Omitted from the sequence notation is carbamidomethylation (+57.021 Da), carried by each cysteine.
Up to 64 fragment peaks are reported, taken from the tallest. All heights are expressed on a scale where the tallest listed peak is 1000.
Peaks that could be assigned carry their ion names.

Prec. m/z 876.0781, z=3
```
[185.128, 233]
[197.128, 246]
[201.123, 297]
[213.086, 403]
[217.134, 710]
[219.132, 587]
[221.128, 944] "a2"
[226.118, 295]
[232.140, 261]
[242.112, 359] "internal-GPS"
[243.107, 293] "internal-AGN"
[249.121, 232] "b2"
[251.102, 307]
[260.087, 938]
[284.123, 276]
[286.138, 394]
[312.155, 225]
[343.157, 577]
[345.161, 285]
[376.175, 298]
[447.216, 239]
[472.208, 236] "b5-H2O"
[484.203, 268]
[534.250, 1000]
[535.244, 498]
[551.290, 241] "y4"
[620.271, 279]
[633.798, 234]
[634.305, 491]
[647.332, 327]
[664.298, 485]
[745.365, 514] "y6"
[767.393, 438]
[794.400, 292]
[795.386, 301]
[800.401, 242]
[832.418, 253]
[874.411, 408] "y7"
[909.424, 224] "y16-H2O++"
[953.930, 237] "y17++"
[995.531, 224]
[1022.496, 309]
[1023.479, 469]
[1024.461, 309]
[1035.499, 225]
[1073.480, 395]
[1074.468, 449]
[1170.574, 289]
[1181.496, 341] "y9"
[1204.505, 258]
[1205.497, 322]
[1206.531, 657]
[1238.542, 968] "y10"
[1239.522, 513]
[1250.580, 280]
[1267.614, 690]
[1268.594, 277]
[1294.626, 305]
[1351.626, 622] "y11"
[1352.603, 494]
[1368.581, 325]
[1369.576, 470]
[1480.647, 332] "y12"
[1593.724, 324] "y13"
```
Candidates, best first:
  TFGPSMVAGNALELGCFEGHFTQR	good
Mods: only the fixed ones
Molecular formula: C115H172N32O35S2
Calculated monoisotopic mass: 2625.2104 Da
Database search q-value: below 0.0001
Source protein: Class I SAM-dependent methyltransferase (Rmet_5240, Q1LCM7)
Residues whose order the peaks leave open: T1-F2, G3-V7, A8-A11, C16-F17, G19-H20, F21-R24

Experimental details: Derived from Cupriavidus metallidurans CH34. Experimental condition: medium: Tris-buffered mineral salt medium with sodium gluconate. The proteins were cleaved with trypsin. Fragmentation was carried out by HCD, with Orbitrap Exploris 480 as the instrument.